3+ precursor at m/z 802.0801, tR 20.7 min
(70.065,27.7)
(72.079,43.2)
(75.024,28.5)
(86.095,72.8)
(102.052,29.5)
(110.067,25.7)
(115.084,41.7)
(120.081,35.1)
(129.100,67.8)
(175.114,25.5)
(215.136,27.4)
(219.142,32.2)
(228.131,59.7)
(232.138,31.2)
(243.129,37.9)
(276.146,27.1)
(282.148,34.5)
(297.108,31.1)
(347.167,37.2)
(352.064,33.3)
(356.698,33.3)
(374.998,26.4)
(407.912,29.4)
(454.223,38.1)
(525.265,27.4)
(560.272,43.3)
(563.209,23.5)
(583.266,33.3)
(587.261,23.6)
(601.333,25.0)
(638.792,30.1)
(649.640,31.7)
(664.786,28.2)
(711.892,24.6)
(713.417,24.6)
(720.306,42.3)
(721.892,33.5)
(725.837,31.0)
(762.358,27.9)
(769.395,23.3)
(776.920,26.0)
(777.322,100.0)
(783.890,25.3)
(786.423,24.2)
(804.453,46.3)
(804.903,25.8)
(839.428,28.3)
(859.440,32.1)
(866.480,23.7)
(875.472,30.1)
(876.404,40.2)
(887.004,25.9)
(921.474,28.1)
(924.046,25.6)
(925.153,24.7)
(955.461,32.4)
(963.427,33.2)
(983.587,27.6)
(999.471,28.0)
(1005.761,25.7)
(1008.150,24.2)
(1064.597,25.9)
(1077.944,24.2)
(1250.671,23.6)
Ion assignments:
imm(V): 72.08
imm(L/I): 86.10
a2: 215.14
y2: 232.14
y3: 347.17
b7-NH3 2+: 356.70
y5: 560.27
y6: 720.31
y7: 777.32
y8: 876.40
y9: 963.43
Assignment: ELSGTIKEILGTAQSVGC(+57.02)NVDGR
Confidence: good, 90%
Modified residues: carbamidomethylation on C18
Molecular formula: C99H170N30O37S
Precursor mass error: +5.0 ppm
Intensity explained: 24%
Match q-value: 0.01
From protein: Large ribosomal subunit protein uL11 (RPL12, A0A0B8RZ72)
Position in protein: 124-146
Organism: Sus scrofa
Precursor neutral mass: 2403.218 Da
Order taken from the database: E1-Q14, N19-V20, G22-R23

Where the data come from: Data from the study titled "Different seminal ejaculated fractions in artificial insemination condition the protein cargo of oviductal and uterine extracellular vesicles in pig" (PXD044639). The sample comes from Sus scrofa domesticus. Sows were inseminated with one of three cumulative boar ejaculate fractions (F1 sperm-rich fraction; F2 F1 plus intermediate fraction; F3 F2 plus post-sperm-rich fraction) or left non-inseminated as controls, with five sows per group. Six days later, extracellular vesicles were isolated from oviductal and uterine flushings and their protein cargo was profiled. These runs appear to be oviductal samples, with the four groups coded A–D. Experimental condition: strain: Large White x Landrace crossbred sows; time: day 6 after onset of estrus or insemination; method: Agilent 6550 Q-TOF, reversed-phase C18, positive ESI, auto MS/MS. The digesting enzyme was trypsin. The data were collected using CID fragmentation.